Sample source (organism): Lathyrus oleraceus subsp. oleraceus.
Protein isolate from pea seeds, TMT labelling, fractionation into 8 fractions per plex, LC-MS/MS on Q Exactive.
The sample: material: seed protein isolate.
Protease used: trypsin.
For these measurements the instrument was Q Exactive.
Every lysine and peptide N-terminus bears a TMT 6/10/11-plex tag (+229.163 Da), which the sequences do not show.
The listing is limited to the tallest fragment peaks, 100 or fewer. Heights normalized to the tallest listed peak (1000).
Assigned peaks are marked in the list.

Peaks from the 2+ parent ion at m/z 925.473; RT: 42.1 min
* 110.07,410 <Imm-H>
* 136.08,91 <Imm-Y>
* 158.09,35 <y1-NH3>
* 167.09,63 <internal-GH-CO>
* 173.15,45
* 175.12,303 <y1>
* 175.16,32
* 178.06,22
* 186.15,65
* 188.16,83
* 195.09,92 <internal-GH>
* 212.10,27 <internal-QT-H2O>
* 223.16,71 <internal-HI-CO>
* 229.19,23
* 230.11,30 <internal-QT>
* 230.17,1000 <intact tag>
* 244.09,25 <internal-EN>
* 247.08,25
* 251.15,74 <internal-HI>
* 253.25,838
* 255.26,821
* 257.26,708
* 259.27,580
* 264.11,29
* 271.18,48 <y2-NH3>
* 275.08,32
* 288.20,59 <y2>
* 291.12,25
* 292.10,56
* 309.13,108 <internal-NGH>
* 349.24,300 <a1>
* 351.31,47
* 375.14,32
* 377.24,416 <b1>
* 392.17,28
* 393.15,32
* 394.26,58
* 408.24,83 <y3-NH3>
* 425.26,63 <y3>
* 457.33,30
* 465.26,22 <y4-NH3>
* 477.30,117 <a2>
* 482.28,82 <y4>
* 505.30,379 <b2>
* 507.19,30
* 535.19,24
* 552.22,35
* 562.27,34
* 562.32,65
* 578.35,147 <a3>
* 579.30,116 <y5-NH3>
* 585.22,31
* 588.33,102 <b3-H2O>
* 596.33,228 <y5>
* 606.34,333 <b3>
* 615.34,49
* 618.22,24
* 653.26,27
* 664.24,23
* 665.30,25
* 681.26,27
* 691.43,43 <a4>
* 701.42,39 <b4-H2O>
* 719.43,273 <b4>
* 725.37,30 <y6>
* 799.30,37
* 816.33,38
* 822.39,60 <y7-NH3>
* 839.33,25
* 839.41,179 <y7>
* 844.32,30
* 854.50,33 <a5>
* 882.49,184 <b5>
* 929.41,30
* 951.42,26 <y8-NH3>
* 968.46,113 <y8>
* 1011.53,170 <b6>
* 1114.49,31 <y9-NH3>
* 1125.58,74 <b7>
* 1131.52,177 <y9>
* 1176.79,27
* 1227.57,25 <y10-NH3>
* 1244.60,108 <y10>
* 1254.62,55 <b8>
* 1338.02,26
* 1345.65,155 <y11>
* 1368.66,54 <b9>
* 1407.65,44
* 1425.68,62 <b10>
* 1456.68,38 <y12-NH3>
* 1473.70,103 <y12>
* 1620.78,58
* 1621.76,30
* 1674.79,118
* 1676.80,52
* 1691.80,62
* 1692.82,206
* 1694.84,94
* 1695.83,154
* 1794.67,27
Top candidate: FQTLYENENGHIR
Estimated confidence: 0.99
Could also be: -
Modified residues: only the fixed ones
Backbone bonds with an ion: 12 of 12
Neutral mass: 1848.931 Da
Order taken from the database: none